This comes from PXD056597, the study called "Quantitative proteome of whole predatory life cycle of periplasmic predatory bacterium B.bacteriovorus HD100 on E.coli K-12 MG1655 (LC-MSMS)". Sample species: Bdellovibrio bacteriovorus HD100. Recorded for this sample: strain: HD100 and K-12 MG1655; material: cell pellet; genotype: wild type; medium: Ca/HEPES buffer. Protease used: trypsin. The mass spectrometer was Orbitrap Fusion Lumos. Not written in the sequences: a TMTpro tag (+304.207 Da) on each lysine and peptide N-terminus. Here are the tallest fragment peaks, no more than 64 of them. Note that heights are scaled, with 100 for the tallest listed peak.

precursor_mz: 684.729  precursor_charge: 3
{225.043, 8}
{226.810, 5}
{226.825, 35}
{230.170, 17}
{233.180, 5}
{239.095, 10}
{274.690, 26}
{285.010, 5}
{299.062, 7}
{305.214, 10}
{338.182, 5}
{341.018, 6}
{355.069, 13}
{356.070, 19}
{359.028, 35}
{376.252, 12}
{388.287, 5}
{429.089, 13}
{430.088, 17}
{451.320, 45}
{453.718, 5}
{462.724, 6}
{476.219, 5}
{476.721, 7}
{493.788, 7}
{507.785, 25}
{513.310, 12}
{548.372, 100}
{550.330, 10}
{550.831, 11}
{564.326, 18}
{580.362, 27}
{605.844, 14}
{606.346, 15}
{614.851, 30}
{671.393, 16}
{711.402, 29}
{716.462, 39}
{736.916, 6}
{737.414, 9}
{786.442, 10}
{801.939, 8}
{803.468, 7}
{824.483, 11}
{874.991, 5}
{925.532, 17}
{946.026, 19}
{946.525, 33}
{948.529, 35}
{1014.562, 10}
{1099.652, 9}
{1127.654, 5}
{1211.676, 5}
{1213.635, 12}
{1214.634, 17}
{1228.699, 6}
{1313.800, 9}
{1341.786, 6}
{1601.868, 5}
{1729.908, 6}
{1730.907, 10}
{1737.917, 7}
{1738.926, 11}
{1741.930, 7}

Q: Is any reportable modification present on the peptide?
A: No, nothing to report.

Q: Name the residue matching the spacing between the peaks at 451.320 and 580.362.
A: The gap is 129.042, which matches glutamate (E), residue mass 129.043.

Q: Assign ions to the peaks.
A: 451.320 [y1 +K]; 580.362 [y2 +E]; 711.402 [y3 +M]; 824.483 [y4 +L]; 925.532 [y5 +T]; 803.468 [b4]; 1014.562 [b6 +PN]; 507.785 [b6++]; 1127.654 [b7 +I]; 564.326 [b7++]; 1228.699 [b8 +T]; 614.851 [b8++]; 1341.786 [b9 +L]; 671.393 [b9++]; 736.916 [b10++ +M]; 1601.868 [b11 +E]; 786.442 [b4-NH3]; 1211.676 [b8-NH3]; 605.844 [b8-H2O++]; 1099.652 [a7]; 305.214 [tag ion]; 606.346 [b8-H2O++ M+1]; 737.414 [b10++ M+1]

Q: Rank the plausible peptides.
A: VRENPNITLMEK (prob. 99%)

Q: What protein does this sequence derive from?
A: L-aspartate oxidase (nadB, Q6MIM7), residues 146 to 157.

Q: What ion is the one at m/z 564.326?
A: The ion at m/z 564.326 is b7++, corresponding to the first 7 residues (VRENPNI), charge 2+.

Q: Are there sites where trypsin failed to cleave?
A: 1 left uncut: after R2.

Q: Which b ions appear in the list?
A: b4, b6, b7, b8, b9, b10 and b11.